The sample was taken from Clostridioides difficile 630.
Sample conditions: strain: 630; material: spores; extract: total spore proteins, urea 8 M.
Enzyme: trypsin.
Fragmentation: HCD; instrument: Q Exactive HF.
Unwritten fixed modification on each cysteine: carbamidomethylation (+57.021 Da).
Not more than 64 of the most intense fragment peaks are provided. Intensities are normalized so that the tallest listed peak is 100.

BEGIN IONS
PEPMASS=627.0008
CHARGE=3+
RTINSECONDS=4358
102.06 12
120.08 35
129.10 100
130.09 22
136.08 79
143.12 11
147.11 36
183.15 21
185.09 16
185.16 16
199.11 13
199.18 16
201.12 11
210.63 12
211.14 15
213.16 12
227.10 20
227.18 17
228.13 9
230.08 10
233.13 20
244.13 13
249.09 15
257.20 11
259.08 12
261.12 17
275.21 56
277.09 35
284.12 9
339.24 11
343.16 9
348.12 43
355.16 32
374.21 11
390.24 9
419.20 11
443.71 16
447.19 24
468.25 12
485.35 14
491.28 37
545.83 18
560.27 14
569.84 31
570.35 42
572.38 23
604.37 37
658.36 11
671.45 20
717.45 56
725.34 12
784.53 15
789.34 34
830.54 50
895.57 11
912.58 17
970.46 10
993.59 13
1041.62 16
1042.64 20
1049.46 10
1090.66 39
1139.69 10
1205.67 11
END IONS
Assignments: 147.11 -> y1+ +K; 275.21 -> y2+ +K; 390.24 -> y3+ +D; 491.28 -> y4+ +T; 604.37 -> y5+ +I; 717.45 -> y6+ +L; 830.54 -> y7+ +I; 993.59 -> y8+ +Y; 1090.66 -> y9+ +P; 545.83 -> y9++; 1205.67 -> y10+ +D; 277.09 -> b2+ +M(ox)E; 348.12 -> b3+ +A; 447.19 -> b4+ +V; 560.27 -> b5+ +L; 789.34 -> b7+ +ND; 1049.46 -> b9+ +PY; 129.10 -> y1-H2O+; 130.09 -> y1-NH3+; 257.20 -> y2-H2O+; 259.08 -> b2-H2O+; 284.12 -> b3-CH4SO+; 725.34 -> b7-CH4SO+; 249.09 -> a2+; 419.20 -> a4+; 185.16 -> int. VL-CO; 199.18 -> int. IL-CO; 213.16 -> int. VL; 227.18 -> int. IL; 228.13 -> int. LN; 230.08 -> int. ND; 233.13 -> int. PY-CO; 244.13 -> int. DK; 261.12 -> int. PY; 343.16 -> int. LND; 374.21 -> int. PYI; 102.06 -> imm. E; 136.08 -> imm. Y
Peptide call: M(ox)EAVLNDPYILITDKK
Confidence: 99%
PTMs: oxidation on M1 | Precursor error: -0.1 ppm | Share of listed intensity explained: 67% | Cleavages seen: 14 of 15 | Source protein: Chaperonin GroEL (groEL, Q18CT5) | Protein positions: 209-224 | Taxon: Clostridioides difficile | Observed mass: 1877.981 Da | Order not fixed by the main ion series: M1-E2